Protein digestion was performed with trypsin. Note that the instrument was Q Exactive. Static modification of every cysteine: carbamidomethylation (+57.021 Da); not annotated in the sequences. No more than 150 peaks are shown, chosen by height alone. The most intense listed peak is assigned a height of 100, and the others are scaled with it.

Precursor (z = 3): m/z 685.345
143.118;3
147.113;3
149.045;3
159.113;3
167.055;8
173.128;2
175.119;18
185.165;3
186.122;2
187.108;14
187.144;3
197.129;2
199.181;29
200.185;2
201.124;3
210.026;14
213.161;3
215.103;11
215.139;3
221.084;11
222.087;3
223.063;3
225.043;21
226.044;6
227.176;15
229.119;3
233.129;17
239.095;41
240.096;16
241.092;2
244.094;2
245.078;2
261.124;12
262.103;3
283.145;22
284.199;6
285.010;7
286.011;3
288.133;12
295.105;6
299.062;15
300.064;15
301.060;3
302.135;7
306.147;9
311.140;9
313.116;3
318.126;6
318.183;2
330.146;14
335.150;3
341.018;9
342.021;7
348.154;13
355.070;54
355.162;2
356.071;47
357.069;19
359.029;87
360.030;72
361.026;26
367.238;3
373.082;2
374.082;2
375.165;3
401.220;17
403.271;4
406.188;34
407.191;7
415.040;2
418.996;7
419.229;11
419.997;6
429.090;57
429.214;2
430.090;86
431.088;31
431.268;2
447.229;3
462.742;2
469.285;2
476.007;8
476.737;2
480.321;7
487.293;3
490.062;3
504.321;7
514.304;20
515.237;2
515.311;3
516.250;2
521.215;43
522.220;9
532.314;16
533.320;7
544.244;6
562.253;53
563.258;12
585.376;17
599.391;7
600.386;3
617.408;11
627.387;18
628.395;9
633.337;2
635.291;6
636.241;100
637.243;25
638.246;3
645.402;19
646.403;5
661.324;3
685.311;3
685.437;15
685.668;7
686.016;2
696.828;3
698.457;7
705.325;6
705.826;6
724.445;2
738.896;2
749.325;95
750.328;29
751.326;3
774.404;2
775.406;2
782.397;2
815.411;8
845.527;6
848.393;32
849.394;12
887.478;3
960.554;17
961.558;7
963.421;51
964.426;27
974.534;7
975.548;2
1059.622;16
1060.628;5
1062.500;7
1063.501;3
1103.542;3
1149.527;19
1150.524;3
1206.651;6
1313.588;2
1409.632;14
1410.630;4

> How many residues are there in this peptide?
Number of residues: 18.

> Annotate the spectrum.
y1 at 175.12; a2 at 199.18; a2 13C at 200.19; b2 at 227.18; b3 at 284.20; internal GFT-H2O at 288.13; internal SVD at 302.14; internal GFT at 306.15; y2-NH3 at 318.13; internal LGF at 318.18; internal PYS-H2O at 330.15; y2 at 335.15; internal PYS at 348.15; y6^2 at 375.17; a4 at 403.27; y3 at 406.19; y3 13C at 407.19; internal LGFT at 419.23; b4 at 431.27; a5 at 504.32; b5-H2O at 514.30; b5-H2O 13C at 515.31; y4 at 521.22; y4 13C at 522.22; b5 at 532.31; b5 13C at 533.32; internal PYSVD at 562.25; internal PYSVD 13C at 563.26; a6 at 617.41; b6-H2O at 627.39; b6-H2O 13C at 628.40; y5 at 636.24; y5 13C at 637.24; y5 13C2 at 638.25; b6 at 645.40; b6 13C at 646.40; internal PYSVDV at 661.32; y12^2 at 705.33; y12^2 13C at 705.83; b7-H2O at 724.45; y6 at 749.33; y6 13C at 750.33; y6 13C2 at 751.33; y7 at 848.39; y7 13C at 849.39; y8 at 963.42; y8 13C at 964.43; b9-H2O at 974.53; y9 at 1062.50; y9 13C at 1063.50; y10 at 1149.53; y10 13C at 1150.52; b11 at 1206.65; y12 at 1409.63; y12 13C at 1410.63

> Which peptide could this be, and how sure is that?
LLGFTIPYSVDVIDDACR
Certainty: 0.99

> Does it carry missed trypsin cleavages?
No missed cleavages.